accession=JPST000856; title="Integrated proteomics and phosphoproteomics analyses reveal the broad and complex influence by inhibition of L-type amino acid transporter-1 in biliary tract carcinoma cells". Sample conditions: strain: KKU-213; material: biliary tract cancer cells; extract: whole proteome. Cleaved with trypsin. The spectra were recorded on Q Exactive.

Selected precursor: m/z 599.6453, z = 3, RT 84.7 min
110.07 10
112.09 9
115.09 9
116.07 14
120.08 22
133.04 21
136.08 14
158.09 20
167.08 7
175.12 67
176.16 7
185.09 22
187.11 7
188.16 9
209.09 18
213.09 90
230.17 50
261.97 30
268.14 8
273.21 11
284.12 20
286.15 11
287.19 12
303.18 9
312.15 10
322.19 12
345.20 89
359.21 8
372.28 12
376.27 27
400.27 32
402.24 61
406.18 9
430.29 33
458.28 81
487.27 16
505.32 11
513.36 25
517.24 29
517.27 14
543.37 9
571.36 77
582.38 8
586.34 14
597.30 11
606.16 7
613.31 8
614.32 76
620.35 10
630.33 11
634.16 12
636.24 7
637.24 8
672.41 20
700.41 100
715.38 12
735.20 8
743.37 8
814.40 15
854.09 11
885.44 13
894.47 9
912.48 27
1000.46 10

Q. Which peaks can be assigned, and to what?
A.
mz,ion
175.12,y1
303.18,y2
402.24,y3
517.27,y4
614.32,y5
743.37,y6
814.40,y7
885.44,y8
1000.46,y9
345.20,b1
458.28,b2
571.36,b3
700.41,b4
912.48,b6
158.09,y1-NH3
286.15,y2-NH3
597.30,y5-NH3
894.47,b6-H2O
430.29,a2
543.37,a3
672.41,a4
185.09,int(PD-CO)
213.09,int(PD)
284.12,int(PDA)
312.15,int(PDV)
112.09,imm R-NH3
230.17,tag ion

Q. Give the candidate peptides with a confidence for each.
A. (tmt)-DILEPDAAEPDVQR
ID confidence: 0.99

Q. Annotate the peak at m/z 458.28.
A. Ion: b2. m/z: 458.28. Corresponds to the first 2 residues (DI), charge 1+.

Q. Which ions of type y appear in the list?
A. y1, y2, y3, y4, y5, y6, y7, y8 and y9.

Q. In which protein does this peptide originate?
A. Gasdermin-D (GSDMD, P57764), residues 63 to 76.

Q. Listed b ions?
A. b1, b2, b3, b4 and b6.